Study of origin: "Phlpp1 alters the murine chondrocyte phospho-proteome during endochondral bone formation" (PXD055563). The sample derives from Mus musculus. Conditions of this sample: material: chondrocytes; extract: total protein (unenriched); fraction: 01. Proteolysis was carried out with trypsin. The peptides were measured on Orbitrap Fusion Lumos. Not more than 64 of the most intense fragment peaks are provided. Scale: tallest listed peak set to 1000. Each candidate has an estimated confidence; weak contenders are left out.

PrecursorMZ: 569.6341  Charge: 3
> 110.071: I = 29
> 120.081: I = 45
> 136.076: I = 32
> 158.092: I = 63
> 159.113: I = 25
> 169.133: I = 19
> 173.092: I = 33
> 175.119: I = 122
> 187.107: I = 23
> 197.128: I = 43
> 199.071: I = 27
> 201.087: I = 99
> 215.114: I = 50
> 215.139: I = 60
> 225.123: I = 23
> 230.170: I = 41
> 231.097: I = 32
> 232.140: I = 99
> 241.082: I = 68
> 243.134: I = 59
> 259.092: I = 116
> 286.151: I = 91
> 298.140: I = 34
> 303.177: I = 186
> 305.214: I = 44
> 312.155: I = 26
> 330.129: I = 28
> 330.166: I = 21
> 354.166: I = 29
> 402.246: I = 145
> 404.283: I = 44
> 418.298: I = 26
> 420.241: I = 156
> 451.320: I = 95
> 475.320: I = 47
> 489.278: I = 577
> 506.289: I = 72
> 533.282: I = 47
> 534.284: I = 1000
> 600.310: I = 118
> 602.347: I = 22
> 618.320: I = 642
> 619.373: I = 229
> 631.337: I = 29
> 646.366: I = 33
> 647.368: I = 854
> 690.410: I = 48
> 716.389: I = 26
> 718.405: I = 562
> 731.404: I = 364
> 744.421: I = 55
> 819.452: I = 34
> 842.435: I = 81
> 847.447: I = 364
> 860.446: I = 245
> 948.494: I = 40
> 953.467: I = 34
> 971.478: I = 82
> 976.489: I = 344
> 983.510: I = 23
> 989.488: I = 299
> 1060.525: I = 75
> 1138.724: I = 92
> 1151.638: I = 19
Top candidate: [TMTpro]-DNLAEELESVAGR
Confidence in the match: 0.99
Other candidates: none close
Modified residues: a TMTpro tag on the N-terminus
Calculated mass: 1705.8807 Da
Error: -0.2 ppm
Explained intensity: 90%
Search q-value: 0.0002
Order not fixed by the main ion series: none
Marked peaks:
> 110.071: I = 29 "unassigned"
> 120.081: I = 45 "unassigned"
> 136.076: I = 32 "unassigned"
> 158.092: I = 63 "y1-NH3"
> 159.113: I = 25 "internal-SV-CO"
> 169.133: I = 19 "unassigned"
> 173.092: I = 33 "internal-AE-CO"
> 175.119: I = 122 "y1"
> 187.107: I = 23 "internal-SV"
> 197.128: I = 43 "unassigned"
> 199.071: I = 27 "unassigned"
> 201.087: I = 99 "internal-AE"
> 215.114: I = 50 "y2-NH3"
> 215.139: I = 60 "internal-EL-CO"
> 225.123: I = 23 "internal-EL-H2O"
> 230.170: I = 41 "unassigned"
> 231.097: I = 32 "internal-EE-CO"
> 232.140: I = 99 "y2"
> 241.082: I = 68 "internal-EE-H2O"
> 243.134: I = 59 "internal-EL"
> 259.092: I = 116 "internal-EE"
> 286.151: I = 91 "y3-NH3"
> 298.140: I = 34 "unassigned"
> 303.177: I = 186 "y3"
> 305.214: I = 44 "cleaved tag"
> 312.155: I = 26 "internal-LES-H2O"
> 330.129: I = 28 "internal-AEE"
> 330.166: I = 21 "internal-LES"
> 354.166: I = 29 "unassigned"
> 402.246: I = 145 "y4"
> 404.283: I = 44 "unassigned"
> 418.298: I = 26 "unassigned"
> 420.241: I = 156 "b1"
> 451.320: I = 95 "unassigned"
> 475.320: I = 47 "unassigned"
> 489.278: I = 577 "y5"
> 506.289: I = 72 "a2"
> 533.282: I = 47 "unassigned"
> 534.284: I = 1000 "b2"
> 600.310: I = 118 "y6-H2O"
> 602.347: I = 22 "unassigned"
> 618.320: I = 642 "y6"
> 619.373: I = 229 "a3"
> 631.337: I = 29 "unassigned"
> 646.366: I = 33 "unassigned"
> 647.368: I = 854 "b3"
> 690.410: I = 48 "a4"
> 716.389: I = 26 "unassigned"
> 718.405: I = 562 "b4"
> 731.404: I = 364 "y7"
> 744.421: I = 55 "unassigned"
> 819.452: I = 34 "a5"
> 842.435: I = 81 "y8-H2O"
> 847.447: I = 364 "b5"
> 860.446: I = 245 "y8"
> 948.494: I = 40 "a6"
> 953.467: I = 34 "unassigned"
> 971.478: I = 82 "y9-H2O"
> 976.489: I = 344 "b6"
> 983.510: I = 23 "unassigned"
> 989.488: I = 299 "y9"
> 1060.525: I = 75 "y10"
> 1138.724: I = 92 "unassigned"
> 1151.638: I = 19 "unassigned"